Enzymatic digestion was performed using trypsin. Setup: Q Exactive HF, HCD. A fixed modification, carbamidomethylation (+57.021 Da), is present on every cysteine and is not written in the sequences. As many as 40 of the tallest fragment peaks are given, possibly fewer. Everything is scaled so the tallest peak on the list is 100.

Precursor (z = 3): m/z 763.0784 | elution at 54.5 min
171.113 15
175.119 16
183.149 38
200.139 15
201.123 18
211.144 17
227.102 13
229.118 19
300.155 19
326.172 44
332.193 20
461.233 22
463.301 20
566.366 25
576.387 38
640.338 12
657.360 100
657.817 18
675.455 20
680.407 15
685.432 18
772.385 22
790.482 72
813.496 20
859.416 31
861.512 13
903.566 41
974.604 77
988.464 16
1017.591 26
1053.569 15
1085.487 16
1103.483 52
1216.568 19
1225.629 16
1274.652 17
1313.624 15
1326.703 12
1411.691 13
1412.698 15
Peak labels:
y3 332.193
y4 461.233
y6 657.360
y7 772.385
y8 859.416
y9 988.464
y10 1103.483
y11 1216.568
y12 1313.624
b4 463.301
b5 576.387
b6 675.455
b7 790.482
b8 903.566
b9 974.604
y2-H2O 200.139
y2-NH3 201.123
int. PI-CO 183.149
int. PI 211.144
int. DI 229.118
int. DIA 300.155
int. PID 326.172
Suggested sequence: VLLHLVDIAPIDESDPVENAK [almost certain]
Elemental formula: C102H167N25O34
Calculated monoisotopic mass: 2286.2107 Da
Matched intensity: 71%
Cleavages seen: 14 of 20
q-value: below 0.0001
Precursor neutral mass: 2286.213 Da
Residues whose order the peaks leave open: V1-H4, P16-V17, N19-K21